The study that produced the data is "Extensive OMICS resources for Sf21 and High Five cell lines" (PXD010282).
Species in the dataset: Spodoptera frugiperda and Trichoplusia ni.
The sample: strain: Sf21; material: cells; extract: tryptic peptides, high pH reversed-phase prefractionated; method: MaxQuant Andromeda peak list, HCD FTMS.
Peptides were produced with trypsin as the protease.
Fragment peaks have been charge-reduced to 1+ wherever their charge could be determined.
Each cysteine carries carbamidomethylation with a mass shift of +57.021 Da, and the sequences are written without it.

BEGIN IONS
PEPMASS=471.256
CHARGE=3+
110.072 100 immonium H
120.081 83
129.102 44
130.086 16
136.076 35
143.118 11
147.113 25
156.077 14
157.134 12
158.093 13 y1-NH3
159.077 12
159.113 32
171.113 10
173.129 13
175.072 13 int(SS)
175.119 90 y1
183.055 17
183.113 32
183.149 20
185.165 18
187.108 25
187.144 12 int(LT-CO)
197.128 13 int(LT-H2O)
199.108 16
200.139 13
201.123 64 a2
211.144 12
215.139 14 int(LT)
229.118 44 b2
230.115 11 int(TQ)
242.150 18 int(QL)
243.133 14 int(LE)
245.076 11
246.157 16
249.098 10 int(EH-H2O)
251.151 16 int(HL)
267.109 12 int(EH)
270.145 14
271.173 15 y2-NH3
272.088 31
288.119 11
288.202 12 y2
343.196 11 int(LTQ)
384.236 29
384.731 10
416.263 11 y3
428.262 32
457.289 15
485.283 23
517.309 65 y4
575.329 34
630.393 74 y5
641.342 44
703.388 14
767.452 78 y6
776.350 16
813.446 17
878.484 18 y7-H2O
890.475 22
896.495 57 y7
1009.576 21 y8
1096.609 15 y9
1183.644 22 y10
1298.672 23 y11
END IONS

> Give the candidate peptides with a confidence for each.
IDSSLEHLTQLR
Probability correct: 99%
Not ruled out: nothing close

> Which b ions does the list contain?
b2.

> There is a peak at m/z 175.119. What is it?
m/z 175.119: y1, the last residue (R), charge 1+.

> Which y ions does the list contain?
y1, y2, y3, y4, y5, y6, y7, y8, y9, y10 and y11.

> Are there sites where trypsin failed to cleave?
Zero.